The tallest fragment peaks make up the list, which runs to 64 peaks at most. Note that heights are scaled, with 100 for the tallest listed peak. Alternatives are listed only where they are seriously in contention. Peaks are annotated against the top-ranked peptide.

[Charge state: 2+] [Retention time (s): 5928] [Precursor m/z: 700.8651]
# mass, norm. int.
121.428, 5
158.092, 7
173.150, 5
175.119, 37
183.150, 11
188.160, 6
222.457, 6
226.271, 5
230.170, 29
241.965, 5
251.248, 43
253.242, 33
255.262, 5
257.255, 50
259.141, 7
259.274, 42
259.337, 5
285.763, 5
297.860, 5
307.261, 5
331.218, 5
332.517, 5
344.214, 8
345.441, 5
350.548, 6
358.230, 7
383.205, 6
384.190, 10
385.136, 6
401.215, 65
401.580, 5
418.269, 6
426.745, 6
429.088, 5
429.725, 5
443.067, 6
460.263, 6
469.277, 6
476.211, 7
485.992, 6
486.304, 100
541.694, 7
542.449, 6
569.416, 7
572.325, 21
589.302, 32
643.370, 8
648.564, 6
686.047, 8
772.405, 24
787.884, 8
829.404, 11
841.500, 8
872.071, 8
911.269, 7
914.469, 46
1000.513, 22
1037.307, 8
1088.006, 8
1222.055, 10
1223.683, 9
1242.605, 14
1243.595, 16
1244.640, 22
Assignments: 175.12 (y1 +R), 401.22 (y3 +PE), 829.40 (y7), 344.21 (b1 +(tmt)-N), 572.33 (b3 +LD), 772.41 (b5 +AE), 1000.51 (b7 +ID), 158.09 (y1-17), 383.21 (y3-18), 384.19 (y3-17), 230.17 (whole tag)
Peptide candidates:
1) (tmt)-NLDAEIDPER	0.99
Molecular formula: C56[13C]4H98N15[15N]O22; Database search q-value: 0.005; Protein's organism: Mytilus galloprovincialis; Precursor neutral mass: 1399.716 Da; Stretches of unproven order: L2-D3, A4-E5, I6-D7, P8-E9

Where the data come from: This sample is of Mytilus galloprovincialis origin. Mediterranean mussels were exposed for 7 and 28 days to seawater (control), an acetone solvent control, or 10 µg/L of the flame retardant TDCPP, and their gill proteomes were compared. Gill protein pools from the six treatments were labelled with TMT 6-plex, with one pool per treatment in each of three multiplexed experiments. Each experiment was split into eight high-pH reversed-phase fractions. Sample conditions: run type: fraction series; material: gills; mixed conditions: control, solvent control (acetone) and TDCPP 10 µg/L at 7 and 28 days; extract: high pH reversed-phase peptide fraction; fraction: fraction 1. Peptides were produced with trypsin as the protease. The instrument used was LTQ Orbitrap Elite.